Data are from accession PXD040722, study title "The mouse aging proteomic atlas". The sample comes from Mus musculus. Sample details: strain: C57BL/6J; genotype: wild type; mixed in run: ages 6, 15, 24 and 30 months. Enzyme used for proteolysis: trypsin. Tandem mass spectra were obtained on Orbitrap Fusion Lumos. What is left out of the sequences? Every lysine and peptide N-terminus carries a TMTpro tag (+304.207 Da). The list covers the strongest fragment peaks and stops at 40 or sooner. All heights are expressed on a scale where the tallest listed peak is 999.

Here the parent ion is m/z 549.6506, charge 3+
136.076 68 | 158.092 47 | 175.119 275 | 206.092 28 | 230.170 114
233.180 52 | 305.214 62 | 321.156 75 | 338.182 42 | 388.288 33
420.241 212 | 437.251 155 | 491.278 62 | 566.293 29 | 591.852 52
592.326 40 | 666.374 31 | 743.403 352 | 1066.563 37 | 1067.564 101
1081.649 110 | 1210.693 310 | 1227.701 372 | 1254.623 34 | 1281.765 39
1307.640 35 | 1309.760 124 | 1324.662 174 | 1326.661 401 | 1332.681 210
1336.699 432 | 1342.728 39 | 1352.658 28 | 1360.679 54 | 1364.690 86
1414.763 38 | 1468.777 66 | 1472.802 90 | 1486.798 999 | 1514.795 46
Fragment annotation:
ion	m/z
Imm-Y	136.08
y1-NH3	158.09
y1	175.12
intact tag	305.21
y2-NH3	321.16
y2	338.18
b1	420.24
y3	437.25
b2	491.28
y4	566.29
b3	592.33
b5	1081.65
b6	1210.69
y8	1227.70
a7	1281.77
b7	1309.76
First choice: DATGKEVYR
Confidence: 0.99
Molecular formula: C60[13C]14H121N15[15N]4O22 | Theoretical neutral mass: 1645.9285 Da | Mass error: +0.9 ppm | Intensity explained: 36% | Backbone bonds with an ion: 7 of 8 | Protein: Glycine dehydrogenase (decarboxylating), mitochondrial (Gldc, Q91W43) | Organism: Mus musculus | Measured neutral mass: 1645.930 Da